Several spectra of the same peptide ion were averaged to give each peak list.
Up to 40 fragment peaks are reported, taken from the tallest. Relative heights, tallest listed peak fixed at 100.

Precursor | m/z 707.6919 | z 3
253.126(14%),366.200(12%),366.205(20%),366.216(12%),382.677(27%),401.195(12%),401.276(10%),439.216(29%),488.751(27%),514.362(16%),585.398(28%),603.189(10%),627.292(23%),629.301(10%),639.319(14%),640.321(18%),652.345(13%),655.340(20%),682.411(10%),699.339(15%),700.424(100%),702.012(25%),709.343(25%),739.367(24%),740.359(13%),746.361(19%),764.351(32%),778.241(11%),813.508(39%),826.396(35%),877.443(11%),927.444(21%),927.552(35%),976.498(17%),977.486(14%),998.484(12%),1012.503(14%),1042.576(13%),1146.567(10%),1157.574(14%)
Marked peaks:
ion	m/z
y2	253.126
y3	366.216
b7 2+	382.677
b8 2+	439.216
b9 2+	488.751
b6	627.292
b12-H2O 2+	639.319
y6	652.345
precursor-NH3 3+	702.012
y7	739.367
y7 isotope	740.359
b7	764.351
y8	826.396
b8	877.443
y9	927.444
b9	976.498
b9 isotope	977.486
y10	998.484
y19 2+	1012.503
Candidates, best first:
- PAEDITHLVFATSSSAQLPH: secure
Modified residues: none
Chemical formula: C94H145N25O31
Share of listed intensity explained: 46%

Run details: Taxon: Zea mays. Ions fragmented via CID.